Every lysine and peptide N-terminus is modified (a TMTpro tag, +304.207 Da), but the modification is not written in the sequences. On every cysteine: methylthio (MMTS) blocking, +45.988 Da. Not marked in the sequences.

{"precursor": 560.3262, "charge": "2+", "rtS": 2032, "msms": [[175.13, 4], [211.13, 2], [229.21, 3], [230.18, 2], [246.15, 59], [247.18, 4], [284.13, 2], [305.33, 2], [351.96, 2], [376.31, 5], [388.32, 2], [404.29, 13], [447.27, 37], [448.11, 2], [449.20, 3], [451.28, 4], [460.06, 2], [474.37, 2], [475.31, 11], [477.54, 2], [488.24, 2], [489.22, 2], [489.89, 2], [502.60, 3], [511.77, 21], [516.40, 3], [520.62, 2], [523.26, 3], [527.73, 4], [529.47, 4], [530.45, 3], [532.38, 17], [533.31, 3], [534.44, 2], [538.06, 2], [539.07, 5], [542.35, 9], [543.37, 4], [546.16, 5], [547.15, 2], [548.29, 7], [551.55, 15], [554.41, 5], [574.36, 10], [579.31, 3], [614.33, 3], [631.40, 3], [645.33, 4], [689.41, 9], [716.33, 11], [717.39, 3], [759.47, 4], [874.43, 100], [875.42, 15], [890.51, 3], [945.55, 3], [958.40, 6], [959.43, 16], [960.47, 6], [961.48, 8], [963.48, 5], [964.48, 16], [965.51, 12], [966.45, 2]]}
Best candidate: VAVGQDAR
Assignment confidence: firm
Competing matches: n/a
PTMs: only the fixed ones | Chemical formula: C41[13C]7H83N13[15N]2O15 | Theoretical neutral mass: 1118.6369 Da | Precursor error: +0.9 ppm | Bond coverage: 7 of 7 | Precursor neutral mass: 1118.638 Da | Stretches of unproven order: none
Interpreted peaks:
175.13: y1
246.15: y2
376.31: a1
404.29: b1
447.27: a2
475.31: b2
489.22: y4
546.16: y5
547.15: y5 iso1
551.55: precursor-H2O++
574.36: b3
631.40: b4
645.33: y6
716.33: y7
717.39: y7 iso1
759.47: b5
874.43: b6
875.42: b6 iso1
945.55: b7

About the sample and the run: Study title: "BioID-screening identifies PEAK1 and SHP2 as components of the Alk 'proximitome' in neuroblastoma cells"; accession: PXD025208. The origin of the sample is Homo sapiens. Conditions of this sample: strain: neuroblastoma cell line expressing inducible ALK-BirA*; material: cells; extract: streptavidin pull-down of biotinylated proteins. enzyme=trypsin. Instrument: Orbitrap Fusion Lumos, CID. Fragment m/z values are accurate only to about 0.5.